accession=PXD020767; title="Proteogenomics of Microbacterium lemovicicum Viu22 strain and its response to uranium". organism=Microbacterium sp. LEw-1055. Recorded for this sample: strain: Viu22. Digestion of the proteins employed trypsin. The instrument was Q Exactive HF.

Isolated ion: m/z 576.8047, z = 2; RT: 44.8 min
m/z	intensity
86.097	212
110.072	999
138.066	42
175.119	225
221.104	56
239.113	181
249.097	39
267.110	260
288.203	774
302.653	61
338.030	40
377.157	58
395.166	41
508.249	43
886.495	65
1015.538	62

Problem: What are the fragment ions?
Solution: 175.119: y1 | 288.203: y2 | 886.495: y7 | 1015.538: y8 | 267.110: b2 | 395.166: b3 | 508.249: b4 | 249.097: b2-H2O | 377.157: b3-H2O | 302.653: b5-NH3++ | 239.113: a2 | 86.097: imm(L/I) | 110.072: imm(H)

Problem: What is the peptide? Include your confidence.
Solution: HEQLIEDIR
Confidence: 99%

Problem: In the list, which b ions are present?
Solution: b2, b3 and b4.

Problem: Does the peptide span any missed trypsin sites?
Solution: There are none.